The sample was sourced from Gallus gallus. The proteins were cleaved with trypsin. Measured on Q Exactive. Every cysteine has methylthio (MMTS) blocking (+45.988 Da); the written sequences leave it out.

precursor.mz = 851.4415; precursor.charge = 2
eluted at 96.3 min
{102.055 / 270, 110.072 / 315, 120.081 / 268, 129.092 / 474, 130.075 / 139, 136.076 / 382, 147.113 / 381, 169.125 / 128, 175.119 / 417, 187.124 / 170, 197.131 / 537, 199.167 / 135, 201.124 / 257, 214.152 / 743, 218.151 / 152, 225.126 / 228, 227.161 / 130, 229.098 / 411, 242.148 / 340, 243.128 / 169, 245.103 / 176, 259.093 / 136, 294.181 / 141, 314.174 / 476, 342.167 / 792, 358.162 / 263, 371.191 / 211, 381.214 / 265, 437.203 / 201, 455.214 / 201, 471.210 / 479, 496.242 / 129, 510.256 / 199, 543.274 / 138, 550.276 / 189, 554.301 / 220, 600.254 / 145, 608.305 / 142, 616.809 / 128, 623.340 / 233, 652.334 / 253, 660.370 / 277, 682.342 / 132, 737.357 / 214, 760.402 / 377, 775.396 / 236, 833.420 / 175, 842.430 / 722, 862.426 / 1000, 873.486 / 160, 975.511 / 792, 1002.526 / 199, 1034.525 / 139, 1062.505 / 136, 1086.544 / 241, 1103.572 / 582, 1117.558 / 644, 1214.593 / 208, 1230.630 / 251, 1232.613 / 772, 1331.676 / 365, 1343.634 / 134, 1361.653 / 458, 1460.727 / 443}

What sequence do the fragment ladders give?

Precursor (2+) at m/z 851.4415: neutral mass 1700.868 Da.

We read the y series from the C-terminus, starting from water plus a proton (19.018):
y1 147.113: +128.095 = K
y2 218.151: +71.038 = A
y3 381.214: +163.063 = Y
y4 510.256: +129.042 = E
y5 623.340: +113.084 = L/I
y6 760.402: +137.062 = H
y7 873.486: +113.084 = L/I
y8 1002.526: +129.040 = E
y9 1117.558: +115.032 = D
y10 1230.630: +113.072 = L/I
y11 1331.676: +101.046 = T
y12 1460.727: +129.051 = E
Interval from the last y ion to the full peptide (MH+): 241.15 = a gap that fits L/I + Q (order open)

b-ion series, N-terminus onward, starting at 1.007 (a proton):
b2 242.148: +241.141 = a gap that fits L/I + Q (order open)
b3 371.191: +129.043 = E

Reading, N- to C-terminus: [241.141]ETLDELHLEYAK (unresolved stretches are given as masses). Read L as L or I.

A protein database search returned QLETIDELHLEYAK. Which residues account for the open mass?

Gap 241.141 -> QL (241.143)
The peptide's calculated mass is 1700.862 Da.

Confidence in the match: firm, 99%
Peak annotations: 102.055 imm(E), 110.072 imm(H), 136.076 imm(Y), 147.113 y1, 201.124 y2-NH3, 214.152 a2, 218.151 y2, 225.126 b2-NH3, 242.148 b2, 358.162 int IDE, 371.191 b3, 381.214 y3, 455.214 b4-NH3, 510.256 y4, 550.276 y9-H2O^2, 623.340 y5, 652.334 b11-H2O^2, 682.342 b6-H2O, 760.402 y6, 842.430 parent-H2O^2, 873.486 y7, 1002.526 y8, 1062.505 b9-NH3, 1117.558 y9, 1230.630 y10, 1331.676 y11, 1460.727 y12